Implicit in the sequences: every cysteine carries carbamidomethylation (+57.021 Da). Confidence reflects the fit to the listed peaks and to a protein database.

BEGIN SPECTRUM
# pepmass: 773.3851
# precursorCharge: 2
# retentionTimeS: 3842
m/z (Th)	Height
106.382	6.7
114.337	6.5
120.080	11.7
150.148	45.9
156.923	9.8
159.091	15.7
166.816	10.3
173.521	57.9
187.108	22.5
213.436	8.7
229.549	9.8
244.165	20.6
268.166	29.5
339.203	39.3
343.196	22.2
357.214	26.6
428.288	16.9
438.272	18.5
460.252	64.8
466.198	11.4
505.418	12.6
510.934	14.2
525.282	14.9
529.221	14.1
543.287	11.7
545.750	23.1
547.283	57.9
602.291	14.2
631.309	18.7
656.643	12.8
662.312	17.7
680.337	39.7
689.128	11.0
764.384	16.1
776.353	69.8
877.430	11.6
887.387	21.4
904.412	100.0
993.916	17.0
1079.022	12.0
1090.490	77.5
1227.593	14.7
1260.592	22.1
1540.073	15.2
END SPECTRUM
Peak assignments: [(904.412, "y8"), (1090.490, "y9"), (776.353, "y7"), (460.252, "y4"), (547.283, "y5"), (680.337, "y12^2+"), (268.166, "b3-H2O"), (357.214, "internal-SVGL"), (545.750, "y9^2+"), (187.108, "b2"), (343.196, "b4"), (1260.592, "y11"), (887.387, "y8-NH3"), (438.272, "b5-H2O"), (662.312, "y6"), (764.384, "precursor-H2O^2+"), (159.091, "imm(W)"), (602.291, "y10^2+")]
Call: VSVGLWQNDSPTSR
Conf.: 0.99
Alternatives: none found
Formula: C66H104N20O23 | Bond coverage: 9 of 13 | Source protein: Protein HEG homolog 1 (HEG1, A0A9L0S3K4) | Protein's organism: Equus caballus

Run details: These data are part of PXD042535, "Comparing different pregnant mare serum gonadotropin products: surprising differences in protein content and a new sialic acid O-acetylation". This one is from Equus caballus. The study compares the protein composition and the site-specific N-glycosylation of four commercial pregnant mare serum gonadotropin (equine chorionic gonadotropin) products by proteomics. Each product is one run, analysed for protein identification and glycopeptides. Experimental condition: material: pregnant mare serum gonadotropin product; product: company C. Proteolytic enzyme: trypsin. Tandem mass spectra were obtained on Q Exactive.